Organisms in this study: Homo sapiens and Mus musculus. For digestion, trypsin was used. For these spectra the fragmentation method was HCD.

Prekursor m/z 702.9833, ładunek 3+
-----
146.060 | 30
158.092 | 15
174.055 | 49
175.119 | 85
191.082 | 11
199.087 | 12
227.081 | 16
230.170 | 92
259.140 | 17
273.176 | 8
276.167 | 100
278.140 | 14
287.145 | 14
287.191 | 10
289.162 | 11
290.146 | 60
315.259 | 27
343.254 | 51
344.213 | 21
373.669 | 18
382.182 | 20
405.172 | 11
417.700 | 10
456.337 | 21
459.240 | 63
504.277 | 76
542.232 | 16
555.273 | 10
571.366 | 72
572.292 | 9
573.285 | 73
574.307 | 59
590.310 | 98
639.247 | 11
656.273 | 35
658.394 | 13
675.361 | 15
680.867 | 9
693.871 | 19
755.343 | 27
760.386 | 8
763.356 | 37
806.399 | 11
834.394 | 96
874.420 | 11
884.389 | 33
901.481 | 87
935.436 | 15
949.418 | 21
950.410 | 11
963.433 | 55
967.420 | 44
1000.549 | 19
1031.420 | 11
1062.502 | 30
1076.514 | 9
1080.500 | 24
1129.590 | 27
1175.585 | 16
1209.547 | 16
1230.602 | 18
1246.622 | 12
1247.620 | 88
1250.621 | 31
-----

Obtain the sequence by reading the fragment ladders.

The precursor m/z of 702.9833 at charge 3+ translates to a neutral mass of 2105.928 Da.

y ions read from the C-terminal end; the starting point is water plus a proton (19.018):
y1 175.119: +156.101 = R
y2 290.146: +115.027 = D
y3 405.172: +115.026 = D
y4 542.232: +137.060 = H
y5 656.273: +114.041 = N
y6 755.343: +99.070 = V
y7 884.389: +129.046 = E
y8 1031.420: +147.031 = M(+15.99)
Final y -> MH+: 1075.52 = a gap that this step does not resolve

In the b series, reading runs from the N-terminus and begins at a proton (1.007):
b1 287.191: +286.184 = G with the terminal +229.16
b2 344.213: +57.022 = G
b3 459.240: +115.027 = D
b4 573.285: +114.045 = N
b5 763.356: +190.071 = W(+3.99)
b6 834.394: +71.038 = A
b7 963.433: +129.039 = E
b8 1076.514: +113.081 = L/I

Sequence matched: (tmt)-GGDNW(kyn)AELM(ox)EVNHDDR (theoretical mass 2105.928 Da). Telling L from I takes more than these masses.

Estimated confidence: fairly high, 90%
Labelled peaks: 175.119: y1, 290.146: y2, 405.172: y3, 542.232: y4, 656.273: y5, 755.343: y6, 884.389: y7, 1031.420: y8, 287.191: b1, 344.213: b2, 459.240: b3, 573.285: b4, 763.356: b5, 834.394: b6, 963.433: b7, 1076.514: b8, 158.092: y1-NH3, 639.247: y5-NH3, 967.420: y8-CH4SO, 1080.500: y9-CH4SO, 1209.547: y10-CH4SO, 555.273: b4-H2O, 806.399: a6, 935.436: a7, 230.170: intact tag